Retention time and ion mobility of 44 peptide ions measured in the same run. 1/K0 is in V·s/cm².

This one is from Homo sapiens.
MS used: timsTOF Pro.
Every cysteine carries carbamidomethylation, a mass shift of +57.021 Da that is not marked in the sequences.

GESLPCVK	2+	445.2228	30.8	0.790
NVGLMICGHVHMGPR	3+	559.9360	45.3	0.832
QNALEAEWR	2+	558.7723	42.3	0.890
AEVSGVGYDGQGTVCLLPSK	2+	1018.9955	63.0	1.182
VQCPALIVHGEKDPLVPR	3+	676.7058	51.2	0.972
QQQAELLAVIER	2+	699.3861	66.3	0.982
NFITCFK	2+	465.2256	49.0	0.811
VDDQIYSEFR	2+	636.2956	51.9	0.951
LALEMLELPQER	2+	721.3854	78.8	1.005
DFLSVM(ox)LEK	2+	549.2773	64.0	0.884
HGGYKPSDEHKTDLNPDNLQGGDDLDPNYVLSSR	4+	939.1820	54.2	0.997
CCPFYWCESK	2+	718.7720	52.2	0.977
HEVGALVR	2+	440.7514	19.2	0.816
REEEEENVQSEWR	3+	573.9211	30.5	0.797
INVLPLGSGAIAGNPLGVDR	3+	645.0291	84.0	0.992
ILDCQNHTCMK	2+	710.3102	23.0	0.992
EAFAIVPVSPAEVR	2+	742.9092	70.9	1.016
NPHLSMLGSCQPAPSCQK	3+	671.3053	38.9	0.877
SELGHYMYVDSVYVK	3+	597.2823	58.6	0.878
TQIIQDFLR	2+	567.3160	66.8	0.912
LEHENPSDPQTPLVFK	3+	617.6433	47.4	0.845
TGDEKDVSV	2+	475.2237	21.3	0.811
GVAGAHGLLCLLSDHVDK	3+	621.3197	63.8	0.898
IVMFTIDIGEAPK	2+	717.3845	82.5	1.007
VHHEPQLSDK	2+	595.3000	3.9	0.901
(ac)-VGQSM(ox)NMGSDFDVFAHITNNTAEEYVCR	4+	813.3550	71.9	1.015
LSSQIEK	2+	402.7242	16.4	0.763
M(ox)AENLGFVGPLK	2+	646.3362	58.2	0.945
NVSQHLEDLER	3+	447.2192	34.3	0.790
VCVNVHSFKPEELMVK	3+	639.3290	55.9	0.927
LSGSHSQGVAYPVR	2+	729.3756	26.6	1.004
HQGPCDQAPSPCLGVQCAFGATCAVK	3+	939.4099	58.5	1.005
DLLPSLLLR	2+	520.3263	88.3	0.859
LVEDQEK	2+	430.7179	9.2	0.777
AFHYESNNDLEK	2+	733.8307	28.9	1.014
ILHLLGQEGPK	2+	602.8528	41.5	0.953
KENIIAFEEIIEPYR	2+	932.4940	77.7	1.157
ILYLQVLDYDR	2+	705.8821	80.5	0.991
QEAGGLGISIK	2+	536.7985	45.5	0.883
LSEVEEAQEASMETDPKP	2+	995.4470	49.4	1.144
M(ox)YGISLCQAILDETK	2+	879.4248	76.2	1.097
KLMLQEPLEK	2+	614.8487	41.3	0.950
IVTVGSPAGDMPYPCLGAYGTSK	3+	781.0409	72.7	1.037
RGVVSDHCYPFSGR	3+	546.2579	31.8	0.865